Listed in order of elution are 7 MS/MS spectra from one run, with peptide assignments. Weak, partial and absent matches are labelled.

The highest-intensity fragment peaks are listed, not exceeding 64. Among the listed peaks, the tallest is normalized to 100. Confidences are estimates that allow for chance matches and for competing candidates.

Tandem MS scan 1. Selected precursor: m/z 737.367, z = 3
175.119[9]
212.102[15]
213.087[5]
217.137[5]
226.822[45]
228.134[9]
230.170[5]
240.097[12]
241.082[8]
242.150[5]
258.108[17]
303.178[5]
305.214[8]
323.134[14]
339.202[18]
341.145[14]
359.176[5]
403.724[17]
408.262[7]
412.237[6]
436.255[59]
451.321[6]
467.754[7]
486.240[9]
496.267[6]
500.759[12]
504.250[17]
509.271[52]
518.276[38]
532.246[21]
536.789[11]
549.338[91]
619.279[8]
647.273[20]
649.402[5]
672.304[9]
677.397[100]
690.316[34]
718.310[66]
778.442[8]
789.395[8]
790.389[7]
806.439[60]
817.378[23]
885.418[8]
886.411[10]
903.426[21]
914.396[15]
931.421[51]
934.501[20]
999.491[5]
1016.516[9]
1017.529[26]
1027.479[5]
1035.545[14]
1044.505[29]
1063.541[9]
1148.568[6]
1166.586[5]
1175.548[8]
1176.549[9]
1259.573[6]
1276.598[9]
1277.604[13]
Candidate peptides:
#1 [TMTpro]-MIQEQTMLNVADNS[Formyl]GAR [80%]
#2 something unlisted [20%]
Assignments:
175.119[9] y1
212.102[15] ?
213.087[5] ?
217.137[5] ?
226.822[45] ?
228.134[9] int LN
230.170[5] ?
240.097[12] int QE-18
241.082[8] ?
242.150[5] int IQ
258.108[17] int QE
303.178[5] y3
305.214[8] intact tag
323.134[14] ?
339.202[18] ?
341.145[14] ?
359.176[5] int MLN
403.724[17] ?
408.262[7] a1
412.237[6] ?
436.255[59] b1
451.321[6] ?
467.754[7] ?
486.240[9] ?
496.267[6] ?
500.759[12] ?
504.250[17] ?
509.271[52] ?
518.276[38] ?
532.246[21] y5
536.789[11] ?
549.338[91] b2
619.279[8] ?
647.273[20] y6
649.402[5] a3
672.304[9] ?
677.397[100] b3
690.316[34] ?
718.310[66] y7
778.442[8] a4
789.395[8] ?
790.389[7] ?
806.439[60] b4
817.378[23] y8
885.418[8] ?
886.411[10] ?
903.426[21] ?
914.396[15] y9-17
931.421[51] y9
934.501[20] b5
999.491[5] ?
1016.516[9] ?
1017.529[26] b6-18
1027.479[5] y10-17
1035.545[14] b6
1044.505[29] y10
1063.541[9] ?
1148.568[6] b7-18
1166.586[5] b7
1175.548[8] y11
1176.549[9] y11 13C
1259.573[6] y12-17
1276.598[9] y12
1277.604[13] y12 13C

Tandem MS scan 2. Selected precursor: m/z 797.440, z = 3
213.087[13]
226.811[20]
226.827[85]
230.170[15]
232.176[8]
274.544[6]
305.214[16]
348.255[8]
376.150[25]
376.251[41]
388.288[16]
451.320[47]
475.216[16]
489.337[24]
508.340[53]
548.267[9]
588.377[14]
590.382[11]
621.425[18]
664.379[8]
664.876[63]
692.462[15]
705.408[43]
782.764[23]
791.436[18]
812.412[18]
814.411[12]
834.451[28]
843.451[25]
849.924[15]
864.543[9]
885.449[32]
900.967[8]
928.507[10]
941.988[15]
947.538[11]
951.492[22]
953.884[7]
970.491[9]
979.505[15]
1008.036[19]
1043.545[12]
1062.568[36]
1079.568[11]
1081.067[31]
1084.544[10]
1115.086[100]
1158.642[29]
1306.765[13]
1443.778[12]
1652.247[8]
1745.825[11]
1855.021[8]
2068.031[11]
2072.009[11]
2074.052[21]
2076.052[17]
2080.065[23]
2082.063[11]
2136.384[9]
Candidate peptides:
#1 [TMTpro]-AITDELDAVGNTTAAIGK[TMTpro], carrying a sodium ion in place of a proton (+21.982 Da) at an undetermined site [90%]
Organism: Bdellovibrio bacteriovorus
Assignments:
213.087[13] ?
226.811[20] ?
226.827[85] ?
230.170[15] ?
232.176[8] ?
274.544[6] ?
305.214[16] intact tag
348.255[8] a1
376.150[25] ?
376.251[41] b1
388.288[16] ?
451.320[47] y1
475.216[16] ?
489.337[24] b2
508.340[53] y2
548.267[9] ?
588.377[14] ?
590.382[11] b3
621.425[18] y3
664.379[8] ?
664.876[63] ?
692.462[15] y4
705.408[43] b4
782.764[23] ?
791.436[18] parent-18(3+)
812.412[18] ?
814.411[12] ?
834.451[28] b5
843.451[25] y14(2+)
849.924[15] ?
864.543[9] y6
885.449[32] ?
900.967[8] y15(2+)
928.507[10] ?
941.988[15] ?
947.538[11] b6
951.492[22] y16(2+)
953.884[7] ?
970.491[9] ?
979.505[15] ?
1008.036[19] y17(2+)
1043.545[12] ?
1062.568[36] ?
1079.568[11] ?
1081.067[31] ?
1084.544[10] b7
1115.086[100] ?
1158.642[29] ?
1306.765[13] y11
1443.778[12] y12
1652.247[8] ?
1745.825[11] ?
1855.021[8] ?
2068.031[11] ?
2072.009[11] ?
2074.052[21] ?
2076.052[17] ?
2080.065[23] ?
2082.063[11] ?
2136.384[9] ?

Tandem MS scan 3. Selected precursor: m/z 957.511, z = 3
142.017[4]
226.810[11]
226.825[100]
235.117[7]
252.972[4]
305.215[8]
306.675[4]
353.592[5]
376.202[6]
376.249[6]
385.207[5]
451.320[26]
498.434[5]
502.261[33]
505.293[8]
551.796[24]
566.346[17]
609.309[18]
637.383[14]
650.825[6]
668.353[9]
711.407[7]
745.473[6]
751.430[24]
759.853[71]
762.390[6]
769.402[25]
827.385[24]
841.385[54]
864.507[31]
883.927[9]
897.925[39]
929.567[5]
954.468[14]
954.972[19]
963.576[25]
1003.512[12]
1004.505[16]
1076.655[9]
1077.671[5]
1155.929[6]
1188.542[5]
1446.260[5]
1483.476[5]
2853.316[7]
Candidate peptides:
#1 [TMTpro]-AEYTPHVDT[Formyl]GDYIIVLNADK[TMTpro] [85%]
#2 something unlisted [15%]
Elemental formula: C117[13C]14H202N26[15N]4O41 | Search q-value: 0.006
Assignments:
142.017[4] ?
226.810[11] ?
226.825[100] ?
235.117[7] int PH
252.972[4] ?
305.215[8] intact tag
306.675[4] ?
353.592[5] ?
376.202[6] ?
376.249[6] b1
385.207[5] ?
451.320[26] y1
498.434[5] ?
502.261[33] b6(2+)
505.293[8] b2
551.796[24] b7(2+)
566.346[17] y2
609.309[18] b8(2+)
637.383[14] y3
650.825[6] ?
668.353[9] b3
711.407[7] ?
745.473[6] ?
751.430[24] y4
759.853[71] b11(2+)
762.390[6] ?
769.402[25] b4
827.385[24] ?
841.385[54] b12(2+)
864.507[31] y5
883.927[9] ?
897.925[39] b13(2+)
929.567[5] ?
954.468[14] b14(2+)
954.972[19] b14(2+) 13C
963.576[25] y6
1003.512[12] b6
1004.505[16] ?
1076.655[9] y7
1077.671[5] ?
1155.929[6] ?
1188.542[5] ?
1446.260[5] ?
1483.476[5] ?
2853.316[7] ?

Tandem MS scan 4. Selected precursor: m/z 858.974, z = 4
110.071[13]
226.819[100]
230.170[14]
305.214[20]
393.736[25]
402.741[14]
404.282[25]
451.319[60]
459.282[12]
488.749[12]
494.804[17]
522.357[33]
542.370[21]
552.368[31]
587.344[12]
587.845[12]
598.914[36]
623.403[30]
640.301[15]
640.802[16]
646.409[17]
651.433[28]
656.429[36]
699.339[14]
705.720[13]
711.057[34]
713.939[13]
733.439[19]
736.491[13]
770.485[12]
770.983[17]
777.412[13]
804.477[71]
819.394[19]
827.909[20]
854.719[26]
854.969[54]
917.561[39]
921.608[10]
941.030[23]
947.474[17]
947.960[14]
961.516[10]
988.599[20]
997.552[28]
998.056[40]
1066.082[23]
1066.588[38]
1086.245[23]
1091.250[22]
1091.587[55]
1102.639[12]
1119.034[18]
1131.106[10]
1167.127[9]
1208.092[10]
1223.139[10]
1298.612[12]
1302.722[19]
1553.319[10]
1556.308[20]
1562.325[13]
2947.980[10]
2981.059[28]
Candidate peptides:
#1 [TMTpro]-VLESAIANAEHNDGAD[Dehydrated]IDDLK[TMTpro]VTK[TMTpro] [45%]
#2 [TMTpro]-VLESAIANAEHND[Dehydrated]GADIDDLK[TMTpro]VTK[TMTpro] [40%]
#3 something unlisted [15%]
These differ only in where the modification sits.
Assignments, taking the likeliest candidate:
110.071[13] imm. H
226.819[100] ?
230.170[14] ?
305.214[20] intact tag
393.736[25] ?
402.741[14] ?
404.282[25] b1
451.319[60] y1
459.282[12] ?
488.749[12] ?
494.804[17] ?
522.357[33] ?
542.370[21] y4(2+)
552.368[31] y2
587.344[12] ?
587.845[12] ?
598.914[36] y5(2+)
623.403[30] ?
640.301[15] ?
640.802[16] ?
646.409[17] b3
651.433[28] y3
656.429[36] y6(2+)
699.339[14] ?
705.720[13] ?
711.057[34] y14(3+)
713.939[13] y7(2+)
733.439[19] b4
736.491[13] ?
770.485[12] y8(2+)
770.983[17] y8(2+) 13C
777.412[13] b12(2+)
804.477[71] b5
819.394[19] ?
827.909[20] ?
854.719[26] parent-17(4+)
854.969[54] parent-17(4+) 13C
917.561[39] b6
921.608[10] ?
941.030[23] ?
947.474[17] b16(2+)
947.960[14] ?
961.516[10] ?
988.599[20] b7
997.552[28] y13(2+)
998.056[40] y13(2+) 13C
1066.082[23] y14(2+)
1066.588[38] y14(2+) 13C
1086.245[23] ?
1091.250[22] ?
1091.587[55] ?
1102.639[12] b8
1119.034[18] b19(2+)
1131.106[10] ?
1167.127[9] ?
1208.092[10] ?
1223.139[10] y17(2+)
1298.612[12] ?
1302.722[19] b10
1553.319[10] ?
1556.308[20] ?
1562.325[13] ?
2947.980[10] ?
2981.059[28] ?

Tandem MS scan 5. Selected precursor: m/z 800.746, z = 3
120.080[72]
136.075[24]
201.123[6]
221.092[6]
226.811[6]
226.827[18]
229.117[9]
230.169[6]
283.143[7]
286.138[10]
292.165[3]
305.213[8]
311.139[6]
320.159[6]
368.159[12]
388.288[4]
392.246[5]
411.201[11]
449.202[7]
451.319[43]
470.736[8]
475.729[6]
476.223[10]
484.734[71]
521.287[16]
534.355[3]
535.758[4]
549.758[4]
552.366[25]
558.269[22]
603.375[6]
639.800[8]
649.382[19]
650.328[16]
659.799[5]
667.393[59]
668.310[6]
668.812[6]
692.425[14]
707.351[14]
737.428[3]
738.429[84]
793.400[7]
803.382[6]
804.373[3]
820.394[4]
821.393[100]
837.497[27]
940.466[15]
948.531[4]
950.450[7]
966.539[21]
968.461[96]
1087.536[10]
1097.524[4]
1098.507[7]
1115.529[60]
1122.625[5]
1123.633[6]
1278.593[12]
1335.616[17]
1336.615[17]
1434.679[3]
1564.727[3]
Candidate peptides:
#1 [TMTpro]-SEEGNFFYGVEVAS[Formyl]TK[TMTpro] [90%]
Elemental formula: C96[13C]14H164N20[15N]4O35 | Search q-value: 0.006 | Organism: Bdellovibrio bacteriovorus
Assignments:
120.080[72] imm. F
136.075[24] imm. Y
201.123[6] int VE-28
221.092[6] int YG
226.811[6] ?
226.827[18] ?
229.117[9] int VE
230.169[6] ?
283.143[7] int FY-28
286.138[10] int GVE
292.165[3] ?
305.213[8] intact tag
311.139[6] int FY
320.159[6] int YGV
368.159[12] int FYG
388.288[4] ?
392.246[5] b1
411.201[11] ?
449.202[7] int YGVE
451.319[43] y1
470.736[8] ?
475.729[6] ?
476.223[10] ?
484.734[71] ?
521.287[16] b2
534.355[3] y2-18
535.758[4] ?
549.758[4] ?
552.366[25] y2
558.269[22] ?
603.375[6] ?
639.800[8] ?
649.382[19] y3-18
650.328[16] b3
659.799[5] ?
667.393[59] y3
668.310[6] ?
668.812[6] ?
692.425[14] ?
707.351[14] b4
737.428[3] ?
738.429[84] y4
793.400[7] a5
803.382[6] b5-18
804.373[3] b5-17
820.394[4] ?
821.393[100] b5
837.497[27] y5
940.466[15] y14(2+)
948.531[4] y6-18
950.450[7] b6-18
966.539[21] y6
968.461[96] b6
1087.536[10] a7
1097.524[4] b7-18
1098.507[7] b7-17
1115.529[60] b7
1122.625[5] y8
1123.633[6] y8 13C
1278.593[12] b8
1335.616[17] b9
1336.615[17] b9 13C
1434.679[3] b10
1564.727[3] ?

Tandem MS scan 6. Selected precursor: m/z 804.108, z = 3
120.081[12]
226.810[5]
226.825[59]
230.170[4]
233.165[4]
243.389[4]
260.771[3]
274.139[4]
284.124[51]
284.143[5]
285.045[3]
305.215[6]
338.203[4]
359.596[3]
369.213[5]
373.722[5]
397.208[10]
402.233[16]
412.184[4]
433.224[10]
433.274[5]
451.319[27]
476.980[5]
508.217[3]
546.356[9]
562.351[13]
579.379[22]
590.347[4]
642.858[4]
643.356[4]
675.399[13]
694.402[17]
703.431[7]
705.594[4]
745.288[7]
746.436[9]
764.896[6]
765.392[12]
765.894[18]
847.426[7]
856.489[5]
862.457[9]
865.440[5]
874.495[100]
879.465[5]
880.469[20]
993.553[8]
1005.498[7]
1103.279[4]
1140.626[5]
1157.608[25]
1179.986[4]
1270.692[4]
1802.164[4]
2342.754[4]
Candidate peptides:
#1 [TMTpro]-QIEAGAPADLFIS[Formyl]ADQK[TMTpro] [85%]
#2 something unlisted [15%]
Elemental formula: C95[13C]14H174N22[15N]4O34 | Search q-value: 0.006
Assignments:
120.081[12] imm. F
226.810[5] ?
226.825[59] ?
230.170[4] ?
233.165[4] ?
243.389[4] ?
260.771[3] ?
274.139[4] ?
284.124[51] int PAD
284.143[5] ?
285.045[3] ?
305.215[6] intact tag
338.203[4] ?
359.596[3] ?
369.213[5] ?
373.722[5] ?
397.208[10] int PADL
402.233[16] ?
412.184[4] ?
433.224[10] ?
433.274[5] b1
451.319[27] y1
476.980[5] ?
508.217[3] ?
546.356[9] b2
562.351[13] y2-17
579.379[22] y2
590.347[4] ?
642.858[4] ?
643.356[4] ?
675.399[13] b3
694.402[17] y3
703.431[7] ?
705.594[4] ?
745.288[7] ?
746.436[9] b4
764.896[6] ?
765.392[12] ?
765.894[18] ?
847.426[7] ?
856.489[5] b6-18
862.457[9] y5-18
865.440[5] ?
874.495[100] b6
879.465[5] ?
880.469[20] y5
993.553[8] y6
1005.498[7] ?
1103.279[4] ?
1140.626[5] y7
1157.608[25] b9
1179.986[4] ?
1270.692[4] b10
1802.164[4] ?
2342.754[4] ?

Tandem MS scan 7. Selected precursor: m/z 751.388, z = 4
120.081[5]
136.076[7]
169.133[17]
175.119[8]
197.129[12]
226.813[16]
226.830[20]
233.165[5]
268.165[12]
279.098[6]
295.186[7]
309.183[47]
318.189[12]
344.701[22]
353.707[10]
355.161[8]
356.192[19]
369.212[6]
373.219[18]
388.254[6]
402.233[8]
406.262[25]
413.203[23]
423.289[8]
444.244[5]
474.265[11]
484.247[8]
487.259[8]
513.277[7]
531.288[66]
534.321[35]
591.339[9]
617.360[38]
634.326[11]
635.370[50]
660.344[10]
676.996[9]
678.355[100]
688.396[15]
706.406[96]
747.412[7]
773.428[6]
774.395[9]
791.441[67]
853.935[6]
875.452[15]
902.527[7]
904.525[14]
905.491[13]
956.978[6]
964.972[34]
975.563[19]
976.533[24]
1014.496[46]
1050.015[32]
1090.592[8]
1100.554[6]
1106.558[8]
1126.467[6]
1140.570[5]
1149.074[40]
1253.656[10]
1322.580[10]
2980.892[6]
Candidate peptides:
#1 [TMTpro]-TQTAPVATPQELADYDAIIFGTPTR, carrying a sodium ion in place of a proton (+21.982 Da) at an undetermined site [90%]
Assignments:
120.081[5] imm. F
136.076[7] imm. Y
169.133[17] int PV-28
175.119[8] y1
197.129[12] int PV
226.813[16] ?
226.830[20] ?
233.165[5] ?
268.165[12] int APV
279.098[6] int DY
295.186[7] ?
309.183[47] ?
318.189[12] ?
344.701[22] ?
353.707[10] ?
355.161[8] ?
356.192[19] y3-17
369.212[6] int TAPV
373.219[18] y3
388.254[6] ?
402.233[8] ?
406.262[25] b1
413.203[23] ?
423.289[8] ?
444.244[5] ?
474.265[11] y4
484.247[8] ?
487.259[8] ?
513.277[7] y5-18
531.288[66] y5
534.321[35] b2
591.339[9] ?
617.360[38] b3-18
634.326[11] ?
635.370[50] b3
660.344[10] y6-18
676.996[9] ?
678.355[100] y6
688.396[15] b4-18
706.406[96] b4
747.412[7] ?
773.428[6] y7-18
774.395[9] ?
791.441[67] y7
853.935[6] ?
875.452[15] ?
902.527[7] b6
904.525[14] y8
905.491[13] ?
956.978[6] ?
964.972[34] y17(2+)
975.563[19] y9
976.533[24] ?
1014.496[46] ?
1050.015[32] ?
1090.592[8] y10
1100.554[6] y20(2+)
1106.558[8] ?
1126.467[6] ?
1140.570[5] y21-17(2+)
1149.074[40] y21(2+)
1253.656[10] y11
1322.580[10] ?
2980.892[6] ?

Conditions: Protease for the digest: trypsin. Instrument: Orbitrap Fusion Lumos.